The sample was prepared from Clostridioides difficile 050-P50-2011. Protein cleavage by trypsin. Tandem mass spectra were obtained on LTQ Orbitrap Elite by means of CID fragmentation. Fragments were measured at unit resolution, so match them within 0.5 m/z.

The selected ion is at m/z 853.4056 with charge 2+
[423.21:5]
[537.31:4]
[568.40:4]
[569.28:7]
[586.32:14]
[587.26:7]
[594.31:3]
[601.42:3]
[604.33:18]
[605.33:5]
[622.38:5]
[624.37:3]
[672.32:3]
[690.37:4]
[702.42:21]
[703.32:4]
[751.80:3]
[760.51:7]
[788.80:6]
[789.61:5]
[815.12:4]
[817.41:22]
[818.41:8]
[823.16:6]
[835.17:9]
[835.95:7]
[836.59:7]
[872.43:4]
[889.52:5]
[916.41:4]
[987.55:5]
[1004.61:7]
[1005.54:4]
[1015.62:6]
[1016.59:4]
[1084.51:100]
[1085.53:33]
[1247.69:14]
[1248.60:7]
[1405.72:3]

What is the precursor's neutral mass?
1704.797 Da, where the mass equals 2 times (m/z − 1.00728).

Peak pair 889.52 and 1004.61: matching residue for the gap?
The step is 115.09; aspartate (D) has residue mass 115.03 and matches it.

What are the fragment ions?
1084.51 y10 | 1085.53 y10+i | 817.41 y7 | 702.42 y6 or b7-NH3 | 604.33 b6-H2O | 1247.69 y11 | 818.41 y7+i | 1248.60 y11+i | 760.51 y14(2+) | 1004.61 b10 | 889.52 b9 | 622.38 b6 | 916.41 y8 | 1005.54 b10+i | 872.43 b9-NH3 | 1405.72 y13 | 624.37 y11(2+) | 594.31 a6

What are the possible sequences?
SVNGTYPAVDPENTNK - very high

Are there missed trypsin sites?
It has none.

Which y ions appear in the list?
y7, y8, y10, y11, y13 and y14.

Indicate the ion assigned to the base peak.
At m/z 1084.51: y10, corresponding to the last 10 residues (PAVDPENTNK), charge 1+.